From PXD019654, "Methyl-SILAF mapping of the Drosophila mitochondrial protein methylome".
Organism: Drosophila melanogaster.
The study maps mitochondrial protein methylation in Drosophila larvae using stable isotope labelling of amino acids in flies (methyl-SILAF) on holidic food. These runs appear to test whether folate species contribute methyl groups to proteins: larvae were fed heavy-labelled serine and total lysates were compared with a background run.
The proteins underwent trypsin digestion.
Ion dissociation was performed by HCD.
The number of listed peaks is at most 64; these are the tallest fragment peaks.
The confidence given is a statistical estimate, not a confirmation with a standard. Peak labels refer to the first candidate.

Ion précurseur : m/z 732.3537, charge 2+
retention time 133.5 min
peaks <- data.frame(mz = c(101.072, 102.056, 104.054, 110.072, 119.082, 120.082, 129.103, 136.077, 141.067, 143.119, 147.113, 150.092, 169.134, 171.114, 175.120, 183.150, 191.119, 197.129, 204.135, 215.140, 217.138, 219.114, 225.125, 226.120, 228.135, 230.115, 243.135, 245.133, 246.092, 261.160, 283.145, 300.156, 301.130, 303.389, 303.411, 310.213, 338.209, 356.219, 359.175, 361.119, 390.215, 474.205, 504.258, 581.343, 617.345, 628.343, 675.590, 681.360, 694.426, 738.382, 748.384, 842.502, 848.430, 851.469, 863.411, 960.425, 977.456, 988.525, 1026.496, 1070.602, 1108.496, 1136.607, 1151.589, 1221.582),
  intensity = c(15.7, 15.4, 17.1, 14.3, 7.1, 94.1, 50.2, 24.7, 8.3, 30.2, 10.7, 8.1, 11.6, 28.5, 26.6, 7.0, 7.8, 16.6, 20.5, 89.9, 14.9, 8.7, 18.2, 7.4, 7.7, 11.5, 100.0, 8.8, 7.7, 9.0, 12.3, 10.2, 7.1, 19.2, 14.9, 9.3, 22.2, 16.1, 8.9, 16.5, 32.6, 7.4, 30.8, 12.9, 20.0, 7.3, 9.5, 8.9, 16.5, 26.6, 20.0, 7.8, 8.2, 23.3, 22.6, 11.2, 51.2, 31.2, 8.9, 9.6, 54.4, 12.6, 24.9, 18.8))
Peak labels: 147.113 -> y1 +K; 204.135 -> y2 +G; 390.215 -> y3 +W; 504.258 -> y4 +N; 617.345 -> y5 +L; 748.384 -> y6 +M; 863.411 -> y7 +D; 977.456 -> y8 +N; 1108.496 -> y9 +M; 1221.582 -> y10 +I; 243.135 -> b2 +EL; 356.219 -> b3 +I; 129.103 -> y1-18; 960.425 -> y8-17; 225.125 -> b2-18; 338.209 -> b3-18; 102.056 -> a1; 215.140 -> a2; 217.138 -> internal-IM-28; 228.135 -> internal-LN; 245.133 -> internal-IM; 246.092 -> internal-MN; 301.130 -> internal-NW; 359.175 -> internal-IMN; 361.119 -> internal-MND; 474.205 -> internal-IMND; 104.054 -> imm. M
ID: ELIMNDMLNWGK (very likely)
Theoretical neutral mass: 1462.6949 Da; Matched intensity: 53%; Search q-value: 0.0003